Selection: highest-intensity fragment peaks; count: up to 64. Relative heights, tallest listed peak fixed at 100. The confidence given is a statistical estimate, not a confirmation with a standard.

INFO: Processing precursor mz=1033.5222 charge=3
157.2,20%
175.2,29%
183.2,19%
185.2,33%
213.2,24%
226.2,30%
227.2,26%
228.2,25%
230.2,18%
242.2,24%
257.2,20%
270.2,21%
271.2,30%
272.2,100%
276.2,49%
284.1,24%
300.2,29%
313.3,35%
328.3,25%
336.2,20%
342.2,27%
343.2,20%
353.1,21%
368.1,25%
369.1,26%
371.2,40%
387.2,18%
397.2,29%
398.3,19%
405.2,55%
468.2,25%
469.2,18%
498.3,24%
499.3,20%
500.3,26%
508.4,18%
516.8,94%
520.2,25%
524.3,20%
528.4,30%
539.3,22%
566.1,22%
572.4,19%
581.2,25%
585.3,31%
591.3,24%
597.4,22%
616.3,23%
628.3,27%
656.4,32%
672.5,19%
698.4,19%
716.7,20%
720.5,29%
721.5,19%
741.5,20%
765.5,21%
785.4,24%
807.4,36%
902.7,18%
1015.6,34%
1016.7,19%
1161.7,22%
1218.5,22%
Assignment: SALVEN[Deamidated]GIATVQAGAGIVLDSVPQSEADETR
Reliability: 90%
PTMs: deamidation on N6
Formula: C130H216N36O51
Theoretical neutral mass: 3097.5415 Da
Mass error: +1.0 ppm
Matched intensity: 32%
Precursor neutral mass: 3097.545 Da
Peak annotations: 272.2 (b3) | 516.8 (y9 2+) | 405.2 (y3) | 276.2 (y2) | 371.2 (b4) | 807.4 (y7) | 175.2 (y1) | 500.3 (b5) | 468.2 (y8 2+) | 520.2 (y4) | 591.3 (y5) | 785.4 (b8) | 1218.5 (y11) | 387.2 (y3-H2O)

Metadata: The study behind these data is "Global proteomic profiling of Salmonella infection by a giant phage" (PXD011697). The study asks whether mass spectrometry can characterise the proteome of the giant Salmonella phage SPN3US during liquid infection of Salmonella Typhimurium. Cultures were infected with phage or mock-infected with buffer and sampled at several time points after infection. Whole-cell proteins were separated by SDS-PAGE and each lane was cut into slices for LC-MS/MS. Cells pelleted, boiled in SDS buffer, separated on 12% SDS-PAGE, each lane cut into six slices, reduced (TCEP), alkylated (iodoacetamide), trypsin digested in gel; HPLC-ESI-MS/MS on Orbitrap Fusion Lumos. Experimental condition: organism: Salmonella enterica serovar Typhimurium; material: cells; medium: M9CA medium with glucose. Proteolysis was carried out with trypsin. Mass spectrometer: Orbitrap Fusion Lumos. Fragment m/z values are accurate only to about 0.5.